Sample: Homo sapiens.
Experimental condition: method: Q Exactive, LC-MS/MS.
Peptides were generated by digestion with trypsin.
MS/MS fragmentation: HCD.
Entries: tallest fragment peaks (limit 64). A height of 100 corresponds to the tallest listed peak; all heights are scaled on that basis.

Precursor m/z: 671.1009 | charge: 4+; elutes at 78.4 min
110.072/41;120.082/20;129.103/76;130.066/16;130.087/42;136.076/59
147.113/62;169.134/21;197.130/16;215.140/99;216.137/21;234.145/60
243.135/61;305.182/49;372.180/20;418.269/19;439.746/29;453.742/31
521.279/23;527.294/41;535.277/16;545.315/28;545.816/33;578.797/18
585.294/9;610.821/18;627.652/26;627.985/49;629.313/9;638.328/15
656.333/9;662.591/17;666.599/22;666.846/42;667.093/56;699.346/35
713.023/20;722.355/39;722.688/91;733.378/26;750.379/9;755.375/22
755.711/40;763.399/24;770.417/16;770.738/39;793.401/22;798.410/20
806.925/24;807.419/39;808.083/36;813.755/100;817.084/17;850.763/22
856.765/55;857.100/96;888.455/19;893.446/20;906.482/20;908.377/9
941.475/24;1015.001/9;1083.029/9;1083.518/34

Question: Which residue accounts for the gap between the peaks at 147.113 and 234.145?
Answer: The distance between the peaks is 87.032, which fits the residue mass of serine (S), 87.032.

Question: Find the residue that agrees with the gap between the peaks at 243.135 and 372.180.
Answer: Spacing 129.045 -> glutamate (E), residue mass 129.043.

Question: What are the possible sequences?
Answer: LEELQRHYSTLEEQRDHVIASK
Est. probability: 0.99

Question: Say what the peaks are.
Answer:
813.755	y(20)+++
215.140	a(2)
857.100	y(21)+++ isotope
722.688	b(17)+++ isotope
129.103	y(1)-H2O
147.113	y(1)
243.135	b(2)
234.145	y(2)
136.076	immonium Y
667.093	parent-NH3++++ isotope
856.765	y(21)+++
305.182	y(3)
666.846	parent-NH3++++
130.087	y(1)-NH3
527.294	y(9)++
110.072	immonium H
755.711	b(18)+++ isotope
722.355	b(17)+++
807.419	y(14)++ isotope
770.738	y(19)+++
453.742	b(7)++
763.399	y(13)++
806.925	y(14)++
755.375	b(18)+++
666.599	parent-H2O++++
216.137	y(2)-H2O
906.482	b(7)
798.410	y(14)-NH3++
372.180	b(3)
888.455	y(15)++
418.269	y(4)
578.797	b(9)++
535.277	b(8)++
638.328	b(15)+++
629.313	b(10)++
656.333	y(11)++
1083.029	b(17)++
585.294	int QRHY
750.379	b(12)++

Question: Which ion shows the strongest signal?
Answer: mz=813.755; ion=y(20)+++; description=the last 20 residues (ELQRHYSTLEEQRDHVIASK), charge 3+

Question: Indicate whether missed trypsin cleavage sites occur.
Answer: 2, located after R6 and R15.

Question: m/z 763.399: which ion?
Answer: Assignment for m/z 763.399: y(13)++, i.e. the last 13 residues (TLEEQRDHVIASK), charge 2+.

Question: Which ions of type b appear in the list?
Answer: b2, b3, b7, b8, b9, b10, b12, b15, b17 and b18.